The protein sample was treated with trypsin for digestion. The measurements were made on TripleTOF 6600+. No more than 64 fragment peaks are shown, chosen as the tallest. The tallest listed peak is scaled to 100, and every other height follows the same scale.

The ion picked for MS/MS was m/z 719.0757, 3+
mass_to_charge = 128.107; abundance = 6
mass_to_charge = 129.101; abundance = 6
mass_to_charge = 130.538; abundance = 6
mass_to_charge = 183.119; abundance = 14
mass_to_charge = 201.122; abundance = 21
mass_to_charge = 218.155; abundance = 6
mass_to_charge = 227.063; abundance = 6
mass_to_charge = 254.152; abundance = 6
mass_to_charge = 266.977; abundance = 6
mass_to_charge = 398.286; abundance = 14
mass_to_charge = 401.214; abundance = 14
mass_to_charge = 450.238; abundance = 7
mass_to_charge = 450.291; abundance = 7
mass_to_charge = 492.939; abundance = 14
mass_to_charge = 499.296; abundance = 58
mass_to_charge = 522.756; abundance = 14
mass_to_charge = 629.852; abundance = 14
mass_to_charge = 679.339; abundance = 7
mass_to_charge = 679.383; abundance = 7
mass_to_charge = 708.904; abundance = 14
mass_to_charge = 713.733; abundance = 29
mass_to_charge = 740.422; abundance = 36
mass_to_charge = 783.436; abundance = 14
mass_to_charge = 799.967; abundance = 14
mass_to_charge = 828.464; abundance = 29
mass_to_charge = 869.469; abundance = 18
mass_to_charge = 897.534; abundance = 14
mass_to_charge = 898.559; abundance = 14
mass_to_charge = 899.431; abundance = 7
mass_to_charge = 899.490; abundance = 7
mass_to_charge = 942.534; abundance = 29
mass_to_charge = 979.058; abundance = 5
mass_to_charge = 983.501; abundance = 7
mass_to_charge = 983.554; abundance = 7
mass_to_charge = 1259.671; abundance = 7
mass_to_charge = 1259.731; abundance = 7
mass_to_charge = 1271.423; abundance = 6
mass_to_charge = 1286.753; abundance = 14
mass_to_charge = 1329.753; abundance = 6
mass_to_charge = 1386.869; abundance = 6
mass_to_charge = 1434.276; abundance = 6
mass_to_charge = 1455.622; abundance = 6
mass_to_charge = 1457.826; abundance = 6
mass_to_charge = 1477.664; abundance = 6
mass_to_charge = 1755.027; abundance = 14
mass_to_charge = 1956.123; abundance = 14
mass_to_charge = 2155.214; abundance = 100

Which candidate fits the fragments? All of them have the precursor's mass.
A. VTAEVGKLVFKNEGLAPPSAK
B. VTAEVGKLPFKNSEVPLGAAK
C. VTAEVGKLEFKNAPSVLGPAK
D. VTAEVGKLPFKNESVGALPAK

Which one? A, VTAEVGKLVFKNEGLAPPSAK. Matches among the b and y ions: 13 for A, 6 for B, 6 for C and 6 for D.

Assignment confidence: 99%
Fragment assignments: y5 499.296; y8 740.422; y9 869.469; y10 983.501; y12++ 629.852; y13++ 679.383; y15++ 799.967; y16++ 828.464; y17 1755.027; y18++ 942.534; b2 201.122; b9 897.534; b12 1286.753; y1-H2O 129.101; b3-H2O 254.152; prec 2155.214